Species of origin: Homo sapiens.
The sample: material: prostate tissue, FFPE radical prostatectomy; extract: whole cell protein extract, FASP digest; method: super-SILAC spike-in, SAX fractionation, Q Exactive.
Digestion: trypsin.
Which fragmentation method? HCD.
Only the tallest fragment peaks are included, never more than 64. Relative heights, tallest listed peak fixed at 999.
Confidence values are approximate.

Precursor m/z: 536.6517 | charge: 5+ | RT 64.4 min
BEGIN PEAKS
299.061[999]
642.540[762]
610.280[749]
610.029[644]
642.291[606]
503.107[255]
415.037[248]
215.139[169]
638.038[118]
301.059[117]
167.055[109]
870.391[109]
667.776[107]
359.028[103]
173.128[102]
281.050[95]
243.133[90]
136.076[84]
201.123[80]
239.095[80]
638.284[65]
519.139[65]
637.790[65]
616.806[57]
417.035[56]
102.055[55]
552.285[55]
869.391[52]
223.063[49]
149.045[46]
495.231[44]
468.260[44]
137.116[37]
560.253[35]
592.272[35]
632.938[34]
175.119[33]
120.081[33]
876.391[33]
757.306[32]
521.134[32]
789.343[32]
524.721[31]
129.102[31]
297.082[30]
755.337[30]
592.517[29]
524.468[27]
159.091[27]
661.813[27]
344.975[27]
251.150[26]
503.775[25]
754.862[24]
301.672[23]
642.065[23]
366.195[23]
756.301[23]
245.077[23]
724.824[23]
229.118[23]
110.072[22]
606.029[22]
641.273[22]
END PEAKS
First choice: LEAERIAYQRN(deam)DDDEEEAARER
Probability: 0.70
Other contenders: LEAERIAYQ(deam)RNDDDEEEAARER, probability 0.20
The doubt is over which residue is modified.
Protein match: Caldesmon (CALD1, Q05682); Organism: Homo sapiens; Neutral mass: 2678.222 Da
Explained peaks (best match):
BEGIN PEAKS
299.061[999] unassigned
642.540[762] unassigned
610.280[749] unassigned
610.029[644] unassigned
642.291[606] unassigned
503.107[255] unassigned
415.037[248] unassigned
215.139[169] a2+
638.038[118] unassigned
301.059[117] unassigned
167.055[109] unassigned
870.391[109] unassigned
667.776[107] y11++
359.028[103] unassigned
173.128[102] unassigned
281.050[95] unassigned
243.133[90] b2+
136.076[84] immonium Y
201.123[80] unassigned
239.095[80] unassigned
638.284[65] unassigned
519.139[65] unassigned
637.790[65] unassigned
616.806[57] unassigned
417.035[56] unassigned
102.055[55] immonium E
552.285[55] unassigned
869.391[52] unassigned
223.063[49] unassigned
149.045[46] unassigned
495.231[44] y8++
468.260[44] unassigned
137.116[37] unassigned
560.253[35] unassigned
592.272[35] unassigned
632.938[34] y15+++
175.119[33] y1+
120.081[33] unassigned
876.391[33] unassigned
757.306[32] unassigned
521.134[32] unassigned
789.343[32] unassigned
524.721[31] unassigned
129.102[31] unassigned
297.082[30] unassigned
755.337[30] unassigned
592.517[29] unassigned
524.468[27] unassigned
159.091[27] unassigned
661.813[27] unassigned
344.975[27] unassigned
251.150[26] unassigned
503.775[25] unassigned
754.862[24] unassigned
301.672[23] y5++
642.065[23] unassigned
366.195[23] y6++
756.301[23] unassigned
245.077[23] unassigned
724.824[23] unassigned
229.118[23] unassigned
110.072[22] unassigned
606.029[22] unassigned
641.273[22] unassigned
END PEAKS